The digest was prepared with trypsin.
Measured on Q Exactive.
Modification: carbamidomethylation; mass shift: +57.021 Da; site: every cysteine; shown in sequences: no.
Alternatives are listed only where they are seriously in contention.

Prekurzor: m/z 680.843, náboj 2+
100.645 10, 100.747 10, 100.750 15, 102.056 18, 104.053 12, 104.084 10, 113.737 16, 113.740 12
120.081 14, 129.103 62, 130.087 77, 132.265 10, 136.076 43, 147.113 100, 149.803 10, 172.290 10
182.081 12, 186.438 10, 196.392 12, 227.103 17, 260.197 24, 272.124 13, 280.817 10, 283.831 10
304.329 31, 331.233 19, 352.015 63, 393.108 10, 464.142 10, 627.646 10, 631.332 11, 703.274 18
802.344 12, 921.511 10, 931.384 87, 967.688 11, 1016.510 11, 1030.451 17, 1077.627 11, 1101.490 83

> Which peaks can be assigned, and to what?
mz,ion
147.113,y1 +K
260.197,y2 +I
331.233,y3 +A
703.274,b5
802.344,b6 +V
931.384,b7 +E
1030.451,b8 +V
1101.490,b9 +A
129.103,y1-H2O
130.087,y1-NH3
102.056,imm E
104.053,imm M

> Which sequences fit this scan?
1. (ac)-MREEDVEVAIK (confident, 99%)